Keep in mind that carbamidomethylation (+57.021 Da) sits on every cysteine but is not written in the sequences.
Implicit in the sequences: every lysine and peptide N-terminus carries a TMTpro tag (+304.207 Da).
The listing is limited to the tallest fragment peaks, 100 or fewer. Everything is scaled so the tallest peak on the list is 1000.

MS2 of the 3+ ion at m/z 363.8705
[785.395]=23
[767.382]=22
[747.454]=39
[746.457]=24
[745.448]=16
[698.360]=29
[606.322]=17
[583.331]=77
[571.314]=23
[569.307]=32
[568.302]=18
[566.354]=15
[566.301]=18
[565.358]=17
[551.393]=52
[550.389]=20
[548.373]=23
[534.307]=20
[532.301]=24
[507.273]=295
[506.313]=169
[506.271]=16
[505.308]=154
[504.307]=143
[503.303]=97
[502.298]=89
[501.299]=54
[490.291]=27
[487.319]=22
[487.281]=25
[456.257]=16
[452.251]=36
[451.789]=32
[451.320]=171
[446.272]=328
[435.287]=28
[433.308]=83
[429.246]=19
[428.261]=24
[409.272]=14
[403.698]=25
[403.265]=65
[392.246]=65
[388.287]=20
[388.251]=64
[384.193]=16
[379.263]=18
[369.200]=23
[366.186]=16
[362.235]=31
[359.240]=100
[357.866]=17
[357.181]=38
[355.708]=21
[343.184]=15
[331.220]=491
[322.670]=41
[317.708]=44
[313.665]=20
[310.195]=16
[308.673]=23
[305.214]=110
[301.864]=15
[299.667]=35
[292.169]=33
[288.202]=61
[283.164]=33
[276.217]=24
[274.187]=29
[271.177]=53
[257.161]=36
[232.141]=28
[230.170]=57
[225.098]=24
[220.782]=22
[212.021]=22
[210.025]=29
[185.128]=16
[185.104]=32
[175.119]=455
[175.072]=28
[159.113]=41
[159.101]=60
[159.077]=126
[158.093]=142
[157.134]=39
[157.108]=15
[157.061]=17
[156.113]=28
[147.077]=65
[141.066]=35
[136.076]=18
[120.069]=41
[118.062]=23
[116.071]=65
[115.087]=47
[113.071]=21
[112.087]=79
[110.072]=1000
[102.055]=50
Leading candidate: SDHSAIR (confidence 0.99)
Mods: only the fixed ones | Theoretical neutral mass: 1088.5899 Da | Order not fixed by the main ion series: none
Fragment ions: 175.119 (y1), 288.202 (y2), 359.240 (y3), 446.272 (y4), 583.331 (y5), 292.169 (y5^2+), 698.360 (y6), 392.246 (b1), 507.273 (b2), 322.670 (b3^2+), 366.186 (b4^2+), 157.108 (y1-18), 158.093 (y1-17), 271.177 (y2-17), 428.261 (y4-18), 429.246 (y4-17), 566.301 (y5-17), 283.164 (y5-18^2+), 313.665 (b3-18^2+), 357.181 (b4-18^2+), 357.866 (precursor-18^3+), 141.066 (internal SA-18), 157.134 (internal AI-28), 159.077 (internal SA), 185.128 (internal AI), 225.098 (internal HS), 110.072 (immonium H), 112.087 (immonium R-17), 305.214 (intact tag)

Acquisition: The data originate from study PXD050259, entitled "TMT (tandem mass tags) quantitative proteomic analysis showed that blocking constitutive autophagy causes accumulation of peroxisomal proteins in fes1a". The biological source of the sample is Arabidopsis thaliana. Recorded for this sample: material: seedlings; medium: MS solid medium. Digestion of the proteins employed trypsin. Fragmentation was carried out by HCD, with Q Exactive HF as the instrument.